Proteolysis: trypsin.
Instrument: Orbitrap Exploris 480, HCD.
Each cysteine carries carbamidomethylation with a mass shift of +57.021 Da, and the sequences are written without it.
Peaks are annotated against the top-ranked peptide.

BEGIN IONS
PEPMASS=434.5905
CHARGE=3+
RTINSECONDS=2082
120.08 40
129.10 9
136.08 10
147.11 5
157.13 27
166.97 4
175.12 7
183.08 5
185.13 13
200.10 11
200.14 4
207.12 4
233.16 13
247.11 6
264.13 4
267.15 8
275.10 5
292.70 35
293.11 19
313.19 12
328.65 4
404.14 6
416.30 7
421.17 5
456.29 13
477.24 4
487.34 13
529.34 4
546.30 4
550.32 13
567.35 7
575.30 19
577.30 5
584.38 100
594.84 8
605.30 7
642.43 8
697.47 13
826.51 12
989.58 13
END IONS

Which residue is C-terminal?
Lysine, written K.

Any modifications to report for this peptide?
No modification to report.

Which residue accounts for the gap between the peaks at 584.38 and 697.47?
The gap comes to 113.09. The residue that fits is leucine or isoleucine (L/I), residue mass 113.08.

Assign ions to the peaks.
147.11 -> y1 +K, 416.30 -> y3 +LR, 487.34 -> y4 +A, 584.38 -> y5 +P, 292.70 -> y5^2+, 697.47 -> y6 +I, 826.51 -> y7 +E, 989.58 -> y8 +Y, 594.84 -> y10^2+ +AQ, 185.13 -> b2 +LA, 313.19 -> b3 +Q, 605.30 -> b5 +YE, 129.10 -> y1-H2O, 200.14 -> y3-NH3^2+, 567.35 -> y5-NH3, 550.32 -> y9-H2O^2+, 157.13 -> a2, 577.30 -> a5, 200.10 -> int(AQ), 275.10 -> int(YE-H2O), 293.11 -> int(YE), 421.17 -> int(QYE), 136.08 -> Y immonium

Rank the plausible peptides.
LAQYEIPALRK
ID confidence: 0.99
Not ruled out: none found